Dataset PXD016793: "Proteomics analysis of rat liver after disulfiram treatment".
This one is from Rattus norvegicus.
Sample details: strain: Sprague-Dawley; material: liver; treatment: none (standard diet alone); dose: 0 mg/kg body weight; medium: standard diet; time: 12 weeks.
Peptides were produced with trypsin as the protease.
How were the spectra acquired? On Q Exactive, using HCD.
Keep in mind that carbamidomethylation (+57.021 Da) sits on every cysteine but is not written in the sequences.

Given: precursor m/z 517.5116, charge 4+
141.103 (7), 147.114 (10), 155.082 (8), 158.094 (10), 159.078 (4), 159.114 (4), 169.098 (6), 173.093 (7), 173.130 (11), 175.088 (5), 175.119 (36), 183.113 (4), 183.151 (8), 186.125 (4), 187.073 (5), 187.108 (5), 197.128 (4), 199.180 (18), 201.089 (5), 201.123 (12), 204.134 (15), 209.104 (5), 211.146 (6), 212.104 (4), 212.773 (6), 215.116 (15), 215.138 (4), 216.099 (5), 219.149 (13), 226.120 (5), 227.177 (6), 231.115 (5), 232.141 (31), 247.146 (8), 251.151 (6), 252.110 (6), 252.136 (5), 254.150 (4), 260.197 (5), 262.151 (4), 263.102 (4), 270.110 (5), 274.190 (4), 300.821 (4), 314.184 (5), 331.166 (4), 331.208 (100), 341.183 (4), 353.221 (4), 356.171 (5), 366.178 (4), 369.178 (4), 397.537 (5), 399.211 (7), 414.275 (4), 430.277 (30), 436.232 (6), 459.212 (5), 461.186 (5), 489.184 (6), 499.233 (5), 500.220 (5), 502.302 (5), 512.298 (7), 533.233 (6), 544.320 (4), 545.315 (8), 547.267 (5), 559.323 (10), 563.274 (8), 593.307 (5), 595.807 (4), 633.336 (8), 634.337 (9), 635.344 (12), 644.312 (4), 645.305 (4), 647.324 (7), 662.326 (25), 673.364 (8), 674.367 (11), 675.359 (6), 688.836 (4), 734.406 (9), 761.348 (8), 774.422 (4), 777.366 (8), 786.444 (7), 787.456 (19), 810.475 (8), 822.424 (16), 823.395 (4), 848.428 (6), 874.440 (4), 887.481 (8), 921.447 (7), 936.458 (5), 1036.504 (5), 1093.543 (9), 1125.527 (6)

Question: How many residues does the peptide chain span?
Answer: Peptide length = 18 residues.

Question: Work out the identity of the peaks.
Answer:
175.119: y1
232.141: y2
331.208: y3
430.277: y4
559.323: y5
673.364: y6
774.422: y7
436.232: y12+++
331.166: b3
533.233: b4
761.348: b6
874.440: b7
1125.527: b9
563.274: b9++
647.324: b11++
158.094: y1-NH3
215.116: y2-NH3
314.184: y3-NH3
688.836: b12-H2O++
366.178: int. DIH

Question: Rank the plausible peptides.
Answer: SDKW[Oxidation]IDIHNPATNEVVGR, highly likely